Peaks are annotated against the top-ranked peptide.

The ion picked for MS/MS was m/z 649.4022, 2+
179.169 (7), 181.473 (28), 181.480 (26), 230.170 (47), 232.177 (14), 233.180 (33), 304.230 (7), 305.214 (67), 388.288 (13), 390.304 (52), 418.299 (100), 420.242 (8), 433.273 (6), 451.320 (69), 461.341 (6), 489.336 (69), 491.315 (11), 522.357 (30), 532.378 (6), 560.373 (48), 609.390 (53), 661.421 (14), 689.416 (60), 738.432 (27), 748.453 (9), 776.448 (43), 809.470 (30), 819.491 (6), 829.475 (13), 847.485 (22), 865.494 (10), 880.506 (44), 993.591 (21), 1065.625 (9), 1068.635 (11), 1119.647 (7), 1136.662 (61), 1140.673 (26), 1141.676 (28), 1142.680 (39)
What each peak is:
mz,ion
451.320,y1 +K(tmtpro)
522.357,y2 +A
609.390,y3 +S
738.432,y4 +E
809.470,y5 +A
880.506,y6 +A
418.299,b1 +(tmtpro)-L
489.336,b2 +A
560.373,b3 +A
689.416,b4 +E
776.448,b5 +S
847.485,b6 +A
829.475,b6-H2O
390.304,a1
461.341,a2
532.378,a3
661.421,a4
748.453,a5
819.491,a6
305.214,intact tag
Suggested sequence: (tmtpro)-LAAESAK(tmtpro), probability 99%
Modified residues: a TMTpro tag on the N-terminus and a TMTpro tag on K7 | Calculated monoisotopic mass: 1296.7898 Da | Bond coverage: 6 of 6 | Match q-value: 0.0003 | Residues the ladder does not order: none

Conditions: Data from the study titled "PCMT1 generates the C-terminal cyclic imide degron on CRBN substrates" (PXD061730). Species listed for the study: Homo sapiens and Mus musculus. Recorded for this sample: run type: fraction series; material: hippocampus; tmt channels: wild type and Crbn knockout mice (4 each); fraction: 7. Enzyme: trypsin. These are HCD spectra acquired on Orbitrap Eclipse.